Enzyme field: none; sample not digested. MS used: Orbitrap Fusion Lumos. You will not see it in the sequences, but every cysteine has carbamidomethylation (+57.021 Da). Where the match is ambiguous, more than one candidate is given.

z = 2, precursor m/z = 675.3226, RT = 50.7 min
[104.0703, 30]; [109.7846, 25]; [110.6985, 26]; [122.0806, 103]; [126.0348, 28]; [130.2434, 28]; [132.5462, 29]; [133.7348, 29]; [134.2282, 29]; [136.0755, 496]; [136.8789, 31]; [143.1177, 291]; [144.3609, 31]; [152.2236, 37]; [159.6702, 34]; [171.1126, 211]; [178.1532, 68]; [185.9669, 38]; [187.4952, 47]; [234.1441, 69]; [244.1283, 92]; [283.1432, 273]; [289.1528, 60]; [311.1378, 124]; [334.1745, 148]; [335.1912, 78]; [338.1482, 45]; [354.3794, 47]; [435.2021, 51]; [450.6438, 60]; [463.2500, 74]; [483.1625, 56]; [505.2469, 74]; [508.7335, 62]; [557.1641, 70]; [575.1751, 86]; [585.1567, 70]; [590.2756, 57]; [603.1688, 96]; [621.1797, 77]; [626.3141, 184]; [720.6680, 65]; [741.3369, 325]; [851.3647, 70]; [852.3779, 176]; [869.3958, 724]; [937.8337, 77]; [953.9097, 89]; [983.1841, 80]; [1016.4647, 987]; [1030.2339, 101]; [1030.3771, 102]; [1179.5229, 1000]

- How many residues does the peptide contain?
  A total of 11 residues.

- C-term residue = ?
  The residue is lysine (K).

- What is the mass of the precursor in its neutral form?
  By the relation M = (m/z − 1.00728) × 2, M is 1348.631 Da.

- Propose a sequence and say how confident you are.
  AVYFQDYQTSK (secure, 99%)

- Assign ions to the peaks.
  y2+ (234.1441), y3+ (335.1912), y4+ (463.2500), y5+ (626.3141), y6+ (741.3369), y7+ (869.3958), y7++ (435.2021), y8+ (1016.4647), y8++ (508.7335), y9+ (1179.5229), b2+ (171.1126), b3+ (334.1745), y7-NH3+ (852.3779), a2+ (143.1177), internal-YF-CO (283.1432), internal-YF (311.1378), immonium Y (136.0755)

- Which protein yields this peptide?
  Nuclear factor interleukin-3-regulated protein (NFIL3, Q16649), residues 146 to 156.

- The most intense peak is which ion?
  It is y9+ at m/z 1179.5229: the last 9 residues (YFQDYQTSK), charge 1+.

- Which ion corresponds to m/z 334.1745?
  The identity of the m/z 334.1745 peak is b3+: the first 3 residues (AVY), charge 1+.